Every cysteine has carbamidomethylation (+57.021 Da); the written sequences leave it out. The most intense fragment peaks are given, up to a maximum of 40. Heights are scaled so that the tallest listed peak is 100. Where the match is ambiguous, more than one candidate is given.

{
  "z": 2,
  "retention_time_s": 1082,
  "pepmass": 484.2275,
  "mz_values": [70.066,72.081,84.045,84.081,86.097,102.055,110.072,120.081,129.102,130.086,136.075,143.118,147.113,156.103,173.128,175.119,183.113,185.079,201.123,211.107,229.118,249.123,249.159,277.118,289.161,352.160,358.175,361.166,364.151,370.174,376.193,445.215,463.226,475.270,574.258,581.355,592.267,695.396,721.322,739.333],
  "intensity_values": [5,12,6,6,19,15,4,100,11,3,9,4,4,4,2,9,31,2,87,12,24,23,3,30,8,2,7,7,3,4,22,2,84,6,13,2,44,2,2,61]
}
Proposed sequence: EVFESSGGR
Assignment confidence: near certain
Alternatives: none close
Modified residues: none
Chemical formula: C40H62N12O16
Calculated monoisotopic mass: 966.4407 Da
Observed mass: 966.440 Da
Ion assignments: 175.119 = y1 | 289.161 = y3 | 463.226 = y5 | 739.333 = y7 | 370.174 = y7++ | 229.118 = b2 | 376.193 = b3 | 592.267 = b5 | 445.215 = y5-H2O | 721.322 = y7-H2O | 361.166 = y7-H2O++ | 211.107 = b2-H2O | 358.175 = b3-H2O | 574.258 = b5-H2O | 102.055 = a1 | 201.123 = a2 | 249.123 = int(FE-CO) | 277.118 = int(FE) | 364.151 = int(FES) | 72.081 = imm(V) | 84.045 = imm(E-H2O) | 120.081 = imm(F)

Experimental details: Peptides were generated by digestion with trypsin. Run on Q Exactive HF.